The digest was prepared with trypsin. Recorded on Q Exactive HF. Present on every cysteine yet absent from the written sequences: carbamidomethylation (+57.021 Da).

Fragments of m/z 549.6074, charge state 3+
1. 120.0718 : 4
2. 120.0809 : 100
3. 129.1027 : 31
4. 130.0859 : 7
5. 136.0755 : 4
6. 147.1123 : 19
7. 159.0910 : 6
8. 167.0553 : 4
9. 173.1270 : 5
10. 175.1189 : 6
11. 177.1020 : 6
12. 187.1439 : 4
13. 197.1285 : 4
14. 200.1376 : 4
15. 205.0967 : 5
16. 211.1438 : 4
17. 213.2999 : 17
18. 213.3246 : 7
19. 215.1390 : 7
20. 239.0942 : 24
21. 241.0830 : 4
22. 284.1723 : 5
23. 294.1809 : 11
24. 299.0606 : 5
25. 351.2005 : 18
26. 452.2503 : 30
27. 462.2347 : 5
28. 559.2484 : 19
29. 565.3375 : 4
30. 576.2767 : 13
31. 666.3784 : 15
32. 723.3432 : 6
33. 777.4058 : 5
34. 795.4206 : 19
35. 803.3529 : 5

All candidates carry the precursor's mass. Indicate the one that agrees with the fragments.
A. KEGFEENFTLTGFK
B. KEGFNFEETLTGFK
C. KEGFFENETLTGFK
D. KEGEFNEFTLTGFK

B. Compare the matched b and y ions: 7 for A, 10 for B, 8 for C and 6 for D.

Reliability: 0.99
What each peak is: y1 (147.1123); y2 (294.1809); y3 (351.2005); y4 (452.2503); y5 (565.3375); y6 (666.3784); y7 (795.4206); b4 (462.2347); b5 (576.2767); b6 (723.3432); y1-H2O (129.1027); y1-NH3 (130.0859); y7-H2O (777.4058); b5-NH3 (559.2484); internal GF-CO (177.1020); internal TL-CO (187.1439); internal TL-H2O (197.1285); internal GF (205.0967); internal TL (215.1390); imm F (120.0809)